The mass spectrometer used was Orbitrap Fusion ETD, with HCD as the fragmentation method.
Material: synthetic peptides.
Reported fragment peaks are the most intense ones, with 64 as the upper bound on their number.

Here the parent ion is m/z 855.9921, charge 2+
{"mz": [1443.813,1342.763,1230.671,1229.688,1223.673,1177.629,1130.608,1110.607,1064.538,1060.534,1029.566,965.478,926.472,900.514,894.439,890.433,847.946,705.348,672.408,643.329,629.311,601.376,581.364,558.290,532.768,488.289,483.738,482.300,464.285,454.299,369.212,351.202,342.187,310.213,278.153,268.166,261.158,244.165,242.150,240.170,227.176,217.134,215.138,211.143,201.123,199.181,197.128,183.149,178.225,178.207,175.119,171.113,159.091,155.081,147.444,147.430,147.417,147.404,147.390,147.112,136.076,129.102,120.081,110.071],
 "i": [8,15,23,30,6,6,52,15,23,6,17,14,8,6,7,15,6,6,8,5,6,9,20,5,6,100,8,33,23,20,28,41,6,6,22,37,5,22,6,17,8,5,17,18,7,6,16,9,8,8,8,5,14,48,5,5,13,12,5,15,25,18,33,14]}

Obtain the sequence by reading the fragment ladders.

Precursor: m/z 855.9921; charge: 2+; neutral mass: 1709.970 Da.

y ladder, starting at 19.018 for water plus a proton, read from the C-terminus:
y1 147.112: +128.094 = K
y2 278.153: +131.041 = M
y4 488.289: +210.136 = a mass that would fit L/I + P
y5 601.376: +113.087 = L/I
y6 672.408: +71.032 = A
y8 900.514: +228.106 = a mass that would fit D + L/I, or E + V, or M + P
y9 1029.566: +129.052 = E
y10 1130.608: +101.042 = T
y11 1229.688: +99.080 = V
y12 1342.763: +113.075 = L/I
y13 1443.813: +101.050 = T
Gap between the last y ion and the whole peptide (MH+): 267.16 = a gap, not read here

Stepping through the b ions from the N-terminus, beginning from a proton (1.007):
b2 155.081: +154.074 = a mass that would fit G + P
b3 268.166: +113.085 = L/I
b4 369.212: +101.046 = T
b5 482.300: +113.088 = L/I
b6 581.364: +99.064 = V
b(n) 926.472: +345.108 = a gap, not read here
b(n) 1110.607: +184.135 = a mass that would fit A + L/I
b(n) 1223.673: +113.066 = L/I

Given the precursor mass, the b ion at 926.472 and the y ion at 900.514 break bonds that are 115.00 apart: D
Given the precursor mass, the b ion at 926.472 and the y ion at 672.408 break bonds that are 113.10 apart: L/I

From these steps alone: [gap 154.074]LTLVTEDLAL[gap 210.136]MK. Mass does not tell L from I, so L stands for either.

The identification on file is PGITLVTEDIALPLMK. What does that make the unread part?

154.074 Da is PG, whose residues add up to 154.074.
210.136 Da is PL, whose residues add up to 210.137.
The whole peptide comes to 1709.964 Da, against 1709.970 measured.

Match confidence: 99%
Labelled peaks:
129.102: y1-H2O
147.112: y1
155.081: b2
171.113: GI internal
183.149: LP-CO internal
197.128: IT-H2O internal
201.123: VT internal
211.143: LP internal
215.138: IT internal
240.170: a3
268.166: b3
278.153: y2
342.187: PLM internal
351.202: b4-H2O
369.212: b4
454.299: a5
464.285: b5-H2O
482.300: b5
488.289: y4
581.364: b6
601.376: y5
672.408: y6
900.514: y8
926.472: b9
1029.566: y9
1110.607: b11
1130.608: y10
1223.673: b12
1229.688: y11
1230.671: y11 iso1
1342.763: y12
1443.813: y13